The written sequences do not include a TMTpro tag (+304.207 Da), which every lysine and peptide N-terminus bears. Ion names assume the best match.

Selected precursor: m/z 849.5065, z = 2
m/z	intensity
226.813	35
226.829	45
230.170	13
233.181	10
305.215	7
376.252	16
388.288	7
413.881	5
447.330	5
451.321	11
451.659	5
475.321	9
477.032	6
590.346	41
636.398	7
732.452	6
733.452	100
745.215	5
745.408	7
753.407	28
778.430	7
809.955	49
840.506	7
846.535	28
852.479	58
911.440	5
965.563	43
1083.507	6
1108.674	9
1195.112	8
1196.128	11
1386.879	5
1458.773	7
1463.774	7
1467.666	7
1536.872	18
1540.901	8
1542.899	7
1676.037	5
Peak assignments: 451.321 y1, 636.398 y3, 733.452 y4, 846.535 y5, 1108.674 y7, 376.252 b1, 475.321 b2, 590.346 b3, 753.407 b4, 852.479 b5, 965.563 b6, 447.330 a2, 840.506 precursor-H2O++, 305.215 cleaved tag
Ranked matches:
- AVDYVLPGQK | confident
Molecular formula: C66[13C]14H130N14[15N]4O21
Calculated mass: 1697.0009 Da
Precursor mass error: -1.4 ppm
Matched intensity: 56%
Protein match: Uncharacterized protein (Bd2910, Q6MJ73)
Organism: Bdellovibrio bacteriovorus
Measured neutral mass: 1696.998 Da

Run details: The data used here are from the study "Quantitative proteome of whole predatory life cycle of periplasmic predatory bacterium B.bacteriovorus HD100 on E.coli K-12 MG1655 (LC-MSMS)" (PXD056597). The sample analysed here came from Bdellovibrio bacteriovorus HD100. Sample details: strain: HD100 and K-12 MG1655; material: cell pellet; genotype: wild type; medium: Ca/HEPES buffer. Cleaved with trypsin. Instrument: Orbitrap Fusion Lumos.